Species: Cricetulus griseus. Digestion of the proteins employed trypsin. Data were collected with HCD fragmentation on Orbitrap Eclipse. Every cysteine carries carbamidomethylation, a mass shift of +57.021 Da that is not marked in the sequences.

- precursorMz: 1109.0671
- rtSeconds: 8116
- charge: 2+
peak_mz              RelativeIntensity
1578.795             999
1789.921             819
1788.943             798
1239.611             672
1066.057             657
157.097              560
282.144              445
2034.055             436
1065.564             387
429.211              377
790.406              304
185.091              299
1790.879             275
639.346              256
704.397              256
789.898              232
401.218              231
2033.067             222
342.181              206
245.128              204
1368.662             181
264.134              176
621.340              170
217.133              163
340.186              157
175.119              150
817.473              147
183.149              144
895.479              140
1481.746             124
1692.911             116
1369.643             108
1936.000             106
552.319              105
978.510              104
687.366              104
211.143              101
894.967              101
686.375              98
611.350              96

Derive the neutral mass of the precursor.
Applying (m/z − 1.00728) × 2 yields 2216.120 Da.

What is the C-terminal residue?
Residue: arginine (R).

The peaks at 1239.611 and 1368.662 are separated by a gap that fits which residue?
The residue matching the gap of 129.051 is glutamate (E), residue mass 129.043.

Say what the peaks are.
y1	175.12
y4	621.34
y9	1239.61
y10	1368.66
y11	1481.75
y12	1578.80
y12²⁺	789.90
y14	1788.94
y14²⁺	894.97
y15	1936.00
y16	2033.07
y17²⁺	1065.56
b2	185.09
b3	282.14
b4	429.21
b6	639.35
b9	978.51
b3-H2O	264.13
a2	157.10
a4	401.22
a6	611.35
int PL-CO	183.15
int PL	211.14
int PF-CO	217.13
int PF	245.13
int PLE	340.19
int PPF	342.18
int PPFPL	552.32
y12²⁺ isotope	790.41
y17²⁺ isotope	1066.06
y16 isotope	2034.06

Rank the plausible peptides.
SPPFPLPLEPYTQEFLWR
Confidence: confident

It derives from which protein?
General transcription factor III C 1 (Gtf3c1, A0A8C2LGB1), residues 32 to 49.

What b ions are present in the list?
b2, b3, b4, b6 and b9.